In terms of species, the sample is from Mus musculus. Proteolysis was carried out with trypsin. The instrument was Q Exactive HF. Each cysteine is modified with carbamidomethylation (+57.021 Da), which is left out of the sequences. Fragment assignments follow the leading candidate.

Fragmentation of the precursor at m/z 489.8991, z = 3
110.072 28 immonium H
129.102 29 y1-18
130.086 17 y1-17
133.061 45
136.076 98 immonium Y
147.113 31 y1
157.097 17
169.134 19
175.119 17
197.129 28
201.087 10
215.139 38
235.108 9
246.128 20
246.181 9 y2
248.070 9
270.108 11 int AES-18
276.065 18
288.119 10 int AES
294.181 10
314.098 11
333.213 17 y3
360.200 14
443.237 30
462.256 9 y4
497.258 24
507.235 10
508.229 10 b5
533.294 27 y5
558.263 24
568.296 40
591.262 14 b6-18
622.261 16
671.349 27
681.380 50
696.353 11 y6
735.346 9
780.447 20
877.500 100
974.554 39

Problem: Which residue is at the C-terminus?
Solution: K, lysine.

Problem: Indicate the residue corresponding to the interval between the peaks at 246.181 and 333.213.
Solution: Difference 87.032, in line with serine (S) (residue mass 87.032).

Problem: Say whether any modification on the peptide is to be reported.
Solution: The answer is no.

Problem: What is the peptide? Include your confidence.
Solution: ANNHATYYAESVK (firm)

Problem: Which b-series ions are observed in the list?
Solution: b5.

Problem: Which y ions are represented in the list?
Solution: y1, y2, y3, y4, y5 and y6.

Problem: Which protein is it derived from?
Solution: Immunoglobulin heavy variable 6-6 (Ighv6-6, A0A075B5T3), residues 74 to 86.

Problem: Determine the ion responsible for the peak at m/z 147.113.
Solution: The peak at m/z 147.113 is y1: the last residue (K), charge 1+.